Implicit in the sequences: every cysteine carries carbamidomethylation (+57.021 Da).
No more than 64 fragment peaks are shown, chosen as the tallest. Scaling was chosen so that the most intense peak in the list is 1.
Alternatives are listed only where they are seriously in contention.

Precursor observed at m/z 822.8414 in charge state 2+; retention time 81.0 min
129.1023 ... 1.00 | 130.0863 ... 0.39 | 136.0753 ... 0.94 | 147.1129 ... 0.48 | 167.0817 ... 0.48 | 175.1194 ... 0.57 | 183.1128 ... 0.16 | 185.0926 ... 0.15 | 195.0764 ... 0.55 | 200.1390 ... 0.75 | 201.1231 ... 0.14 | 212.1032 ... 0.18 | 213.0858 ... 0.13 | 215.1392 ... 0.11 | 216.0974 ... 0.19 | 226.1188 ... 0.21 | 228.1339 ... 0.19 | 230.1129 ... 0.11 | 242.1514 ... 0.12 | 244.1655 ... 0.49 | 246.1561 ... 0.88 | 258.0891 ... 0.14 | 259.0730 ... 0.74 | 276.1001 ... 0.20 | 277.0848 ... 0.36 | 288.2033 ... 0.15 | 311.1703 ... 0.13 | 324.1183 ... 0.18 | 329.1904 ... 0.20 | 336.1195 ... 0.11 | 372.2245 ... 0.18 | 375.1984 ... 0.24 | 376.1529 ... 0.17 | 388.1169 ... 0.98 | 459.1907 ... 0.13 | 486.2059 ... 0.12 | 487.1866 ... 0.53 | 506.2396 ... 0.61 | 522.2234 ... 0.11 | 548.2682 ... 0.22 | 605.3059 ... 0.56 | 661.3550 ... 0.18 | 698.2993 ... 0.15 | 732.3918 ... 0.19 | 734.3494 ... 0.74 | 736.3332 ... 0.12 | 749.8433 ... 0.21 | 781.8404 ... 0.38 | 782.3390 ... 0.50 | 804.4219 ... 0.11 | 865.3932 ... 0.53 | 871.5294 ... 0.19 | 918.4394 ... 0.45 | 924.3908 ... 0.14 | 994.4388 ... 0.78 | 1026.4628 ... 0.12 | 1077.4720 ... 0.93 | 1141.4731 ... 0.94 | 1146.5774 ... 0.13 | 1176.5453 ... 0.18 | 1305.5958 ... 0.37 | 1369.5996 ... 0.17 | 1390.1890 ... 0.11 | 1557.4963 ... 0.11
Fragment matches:
y1 +R 175.1194
y2 +A 246.1561
y3 +E 375.1984
y4 +M 506.2396
y5 +V 605.3059
y6 +E 734.3494
y7 +M 865.3932
y8 +E 994.4388
y9 +M[Oxidation] 1141.4731
b2 +QM[Oxidation] 276.1001
y9-64 1077.4720
y10-64 1176.5453
b2-64 212.1032
b2-18 258.0891
b2-17 259.0730
b3-17 388.1169
b4-18 486.2059
b4-17 487.1866
int M[Oxidation]EV 376.1529
Candidate peptides:
1. QM[Oxidation]EVM[Oxidation]EMEVMEAR (confidence 0.99)
Modifications: oxidation on M2 and oxidation on M5 | Theoretical neutral mass: 1643.6663 Da | Share of listed intensity explained: 46% | Bonds covered: 10 of 12 | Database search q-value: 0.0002 | Source protein: Unconventional myosin-XVIIIa (Myo18a, Q9JMH9) | Organism: Mus musculus | Residues the ladder does not order: Q1-M2, E3-V4

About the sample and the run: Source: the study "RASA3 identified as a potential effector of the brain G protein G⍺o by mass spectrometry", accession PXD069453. Sample: Mus musculus. Sample conditions: material: whole brain lysate immunoprecipitate; treatment: control IgG IP; extract: gel plug in-gel tryptic digest. The peptides come from proteins digested with trypsin. The spectra come from Q Exactive Plus, and fragmentation was by HCD.